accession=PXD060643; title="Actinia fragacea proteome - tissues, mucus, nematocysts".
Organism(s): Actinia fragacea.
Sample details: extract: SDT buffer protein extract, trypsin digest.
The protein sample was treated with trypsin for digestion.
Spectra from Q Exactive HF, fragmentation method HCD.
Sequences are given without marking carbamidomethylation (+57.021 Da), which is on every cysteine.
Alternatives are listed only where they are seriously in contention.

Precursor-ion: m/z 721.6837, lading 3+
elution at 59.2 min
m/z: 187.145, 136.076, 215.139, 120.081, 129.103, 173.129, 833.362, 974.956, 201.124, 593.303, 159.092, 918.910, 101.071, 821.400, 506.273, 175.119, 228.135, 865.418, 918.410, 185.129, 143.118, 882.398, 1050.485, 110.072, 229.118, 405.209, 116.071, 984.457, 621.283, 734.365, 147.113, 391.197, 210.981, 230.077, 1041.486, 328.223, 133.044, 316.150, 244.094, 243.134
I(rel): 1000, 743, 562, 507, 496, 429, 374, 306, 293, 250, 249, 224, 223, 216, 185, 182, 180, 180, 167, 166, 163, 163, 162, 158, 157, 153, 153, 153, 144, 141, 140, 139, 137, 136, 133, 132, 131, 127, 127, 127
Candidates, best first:
#1 TLLAVGGWN[Deamidated]HENYNSPFSR	75%
Measured neutral mass: 2162.029 Da
Fragment annotation:
ion	m/z
y1	175.12
y4	506.27
y5	593.30
y8	984.46
y14²⁺	833.36
y16²⁺	918.41
y17²⁺	974.96
b2	215.14
b3	328.22
a2	187.15
internal LA	185.13
internal AVG	228.14
internal EN	244.09
Imm-H	110.07
Imm-F	120.08
Imm-Y	136.08
Imm-W	159.09
y16²⁺ M+1	918.91